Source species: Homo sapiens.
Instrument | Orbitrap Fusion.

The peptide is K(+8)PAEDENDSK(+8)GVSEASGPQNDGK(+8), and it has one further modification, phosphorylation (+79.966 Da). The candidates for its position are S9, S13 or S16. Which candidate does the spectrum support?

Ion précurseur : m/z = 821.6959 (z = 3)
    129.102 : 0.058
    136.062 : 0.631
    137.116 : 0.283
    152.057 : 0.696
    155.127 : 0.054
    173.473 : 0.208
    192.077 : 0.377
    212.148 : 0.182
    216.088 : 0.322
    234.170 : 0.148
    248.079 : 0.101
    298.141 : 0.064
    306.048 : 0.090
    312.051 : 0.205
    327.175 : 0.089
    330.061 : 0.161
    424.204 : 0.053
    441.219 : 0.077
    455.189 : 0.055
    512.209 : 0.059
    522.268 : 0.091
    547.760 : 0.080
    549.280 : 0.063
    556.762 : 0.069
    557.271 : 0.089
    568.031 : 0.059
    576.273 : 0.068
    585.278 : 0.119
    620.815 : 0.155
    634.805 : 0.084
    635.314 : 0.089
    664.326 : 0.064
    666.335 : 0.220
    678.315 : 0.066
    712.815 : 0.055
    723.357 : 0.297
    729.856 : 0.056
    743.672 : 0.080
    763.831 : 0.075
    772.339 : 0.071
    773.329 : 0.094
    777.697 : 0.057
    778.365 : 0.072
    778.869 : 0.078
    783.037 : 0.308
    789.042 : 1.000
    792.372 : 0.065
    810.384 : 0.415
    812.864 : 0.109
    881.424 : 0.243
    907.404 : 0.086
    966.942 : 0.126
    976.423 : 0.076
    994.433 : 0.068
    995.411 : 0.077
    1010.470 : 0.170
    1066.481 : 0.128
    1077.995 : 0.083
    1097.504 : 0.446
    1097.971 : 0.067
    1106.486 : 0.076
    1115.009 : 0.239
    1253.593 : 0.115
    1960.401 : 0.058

The modified site is S9, giving K(+8)PAEDENDS(ph)K(+8)GVSEASGPQNDGK(+8). Fits S9, not S13: y11 at 1097.504 and y13 at 1253.593. On the basis of y8 at 810.384, y9 at 881.424 and y11 at 1097.504, the site that fits is S9, not S16.

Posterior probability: 0.99
Matched peaks:
155.127: y1
212.148: y2
327.175: y3
441.219: y4
666.335: y6
723.357: y7
810.384: y8
881.424: y9
1010.470: y10
1097.504: y11
1253.593: y13
778.869: y15 2+
234.170: b2
549.280: b5
678.315: b6
792.372: b7
907.404: b8
137.116: y1-H2O
424.204: y4-NH3
729.856: y15-H3PO4 2+
1066.481: y21-H3PO4 2+
1106.486: y21-H2O 2+
1115.009: y22-H3PO4 2+
976.423: b9-H3PO4
556.762: b10-H3PO4 2+
585.278: b11-H3PO4 2+
634.805: b12-H3PO4 2+
778.365: b15-H3PO4 2+
789.042: precursor-H3PO4 3+
298.141: int. PAE
455.189: int. PQND
512.209: int. PQNDG
557.271: b10-H3PO4 2+ iso1
635.314: b12-H3PO4 2+ iso1